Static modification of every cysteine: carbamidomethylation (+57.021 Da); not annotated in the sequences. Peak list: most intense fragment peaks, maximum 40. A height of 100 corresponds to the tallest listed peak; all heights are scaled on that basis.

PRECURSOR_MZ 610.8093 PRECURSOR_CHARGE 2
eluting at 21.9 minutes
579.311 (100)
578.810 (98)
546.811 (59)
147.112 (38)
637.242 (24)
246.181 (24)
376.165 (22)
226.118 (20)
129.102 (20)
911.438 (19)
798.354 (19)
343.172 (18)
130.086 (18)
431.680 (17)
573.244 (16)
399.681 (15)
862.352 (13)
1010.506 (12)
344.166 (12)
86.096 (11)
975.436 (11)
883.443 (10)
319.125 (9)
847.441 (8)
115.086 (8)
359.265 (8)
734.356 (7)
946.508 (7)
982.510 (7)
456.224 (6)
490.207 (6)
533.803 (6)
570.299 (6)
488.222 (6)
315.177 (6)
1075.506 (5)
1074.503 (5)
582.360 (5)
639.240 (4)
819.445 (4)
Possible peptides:
  RADM[+15.9949]M[+15.9949]PQLVK (0.99)
Chemical formula: C50H89N15O16S2; Cleavages seen: 6 of 9; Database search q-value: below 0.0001; Observed mass: 1219.604 Da; Order not shown by the fragments: R1-D3, P6-Q7
Peaks accounted for: 86.096 is L/I immonium, 129.102 is y1-H2O, 130.086 is y1-NH3, 147.112 is y1, 246.181 is y2, 315.177 is a3, 319.125 is b5²⁺, 343.172 is b3, 359.265 is y3, 431.680 is b7²⁺, 488.222 is b8²⁺, 490.207 is b4, 573.244 is b5-CH4SO, 578.810 is precursor-CH4SO²⁺, 579.311 is precursor-CH4SO²⁺ iso1, 637.242 is b5, 798.354 is b7-CH4SO, 862.352 is b7, 911.438 is b8-CH4SO, 975.436 is b8, 1010.506 is b9-CH4SO, 1074.503 is b9, 1075.506 is b9 iso1

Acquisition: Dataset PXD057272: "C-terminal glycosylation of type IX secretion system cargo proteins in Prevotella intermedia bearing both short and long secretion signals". Sample species: Prevotella intermedia ATCC 25611 = DSM 20706. Sample conditions: strain: ATCC 25611; medium: brain-heart infusion and tryptic soy broth with hemin, vitamin K and cysteine; time: 24 h growth. The peptides result from digestion with trypsin. Spectrometer: Orbitrap Fusion Lumos.